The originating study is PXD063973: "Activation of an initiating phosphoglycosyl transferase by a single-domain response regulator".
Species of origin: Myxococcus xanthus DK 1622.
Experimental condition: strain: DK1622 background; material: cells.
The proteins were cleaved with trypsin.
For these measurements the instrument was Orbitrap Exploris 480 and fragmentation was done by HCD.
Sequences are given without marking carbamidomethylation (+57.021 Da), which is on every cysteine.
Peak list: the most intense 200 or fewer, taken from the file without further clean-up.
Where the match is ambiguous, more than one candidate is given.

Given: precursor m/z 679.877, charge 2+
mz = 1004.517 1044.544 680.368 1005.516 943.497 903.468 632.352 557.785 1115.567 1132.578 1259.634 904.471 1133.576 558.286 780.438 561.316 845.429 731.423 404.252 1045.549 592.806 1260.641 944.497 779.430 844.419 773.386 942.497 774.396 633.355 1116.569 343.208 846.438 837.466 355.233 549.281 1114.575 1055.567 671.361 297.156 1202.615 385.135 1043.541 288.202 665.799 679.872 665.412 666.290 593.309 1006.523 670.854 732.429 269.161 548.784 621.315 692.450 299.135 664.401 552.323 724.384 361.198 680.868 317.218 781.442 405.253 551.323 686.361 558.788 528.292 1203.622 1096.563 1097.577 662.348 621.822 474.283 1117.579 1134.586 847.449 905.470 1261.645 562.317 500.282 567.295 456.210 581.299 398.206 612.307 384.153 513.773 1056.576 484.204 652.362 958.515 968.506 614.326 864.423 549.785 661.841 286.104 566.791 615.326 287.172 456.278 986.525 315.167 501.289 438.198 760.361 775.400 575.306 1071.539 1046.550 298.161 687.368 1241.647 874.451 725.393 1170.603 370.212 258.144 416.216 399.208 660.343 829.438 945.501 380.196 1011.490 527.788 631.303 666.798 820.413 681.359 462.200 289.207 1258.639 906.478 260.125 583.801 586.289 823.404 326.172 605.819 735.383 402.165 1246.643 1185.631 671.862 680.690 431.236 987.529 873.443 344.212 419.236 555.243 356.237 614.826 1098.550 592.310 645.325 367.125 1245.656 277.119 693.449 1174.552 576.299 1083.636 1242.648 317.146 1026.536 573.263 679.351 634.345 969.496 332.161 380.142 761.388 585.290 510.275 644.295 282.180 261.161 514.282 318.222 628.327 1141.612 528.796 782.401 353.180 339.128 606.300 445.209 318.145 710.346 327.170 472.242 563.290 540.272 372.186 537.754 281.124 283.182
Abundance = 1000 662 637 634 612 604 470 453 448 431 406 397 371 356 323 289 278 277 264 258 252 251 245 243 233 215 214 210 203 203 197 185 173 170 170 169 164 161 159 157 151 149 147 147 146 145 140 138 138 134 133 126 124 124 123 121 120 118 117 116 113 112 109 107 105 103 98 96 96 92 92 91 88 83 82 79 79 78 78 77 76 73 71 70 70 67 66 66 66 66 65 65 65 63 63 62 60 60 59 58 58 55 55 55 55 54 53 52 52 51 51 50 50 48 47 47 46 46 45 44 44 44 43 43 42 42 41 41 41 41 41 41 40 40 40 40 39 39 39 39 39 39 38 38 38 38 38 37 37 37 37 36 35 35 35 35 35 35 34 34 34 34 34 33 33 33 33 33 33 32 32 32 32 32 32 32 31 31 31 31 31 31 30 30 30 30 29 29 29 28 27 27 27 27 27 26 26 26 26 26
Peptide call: LLQTGDVASLWR
Match confidence: 99%
Mods: none
Intensity explained: 33%
Bond coverage: 9 of 11
Peak annotations: 258.144 (internal VAS); 355.233 (b3); 356.237 (b3 13C); 361.198 (y2); 402.165 (internal QTGD); 456.278 (b4); 474.283 (y3); 557.785 (y10-H2O++); 558.286 (y10-H2O++ 13C); 558.788 (y10-H2O++ 13C2); 561.316 (y4); 562.317 (y4 13C); 566.791 (y10++); 567.295 (y10++ 13C); 614.326 (y11-H2O++); 614.826 (y11-H2O++ 13C); 628.327 (b6); 632.352 (y5); 633.355 (y5 13C); 671.361 (p-NH3++); 671.862 (p-NH3++ 13C); 679.872 (p++); 731.423 (y6); 732.429 (y6 13C); 903.468 (y8); 904.471 (y8 13C); 905.470 (y8 13C2); 906.478 (y8 13C3); 1004.517 (y9); 1005.516 (y9 13C); 1006.523 (y9 13C2); 1114.575 (y10-H2O); 1132.578 (y10); 1133.576 (y10 13C); 1134.586 (y10 13C2); 1245.656 (y11)
Probably mixed in: VGSATYDLFSLGK, charge 2, m/z 679.35; its peaks: 315.167 (b4); 317.218 (y3); 404.252 (y4); 416.216 (b5); 551.323 (y5); 664.401 (y6); 779.430 (y7); 942.497 (y8); 1043.541 (y9); 1258.639 (y12)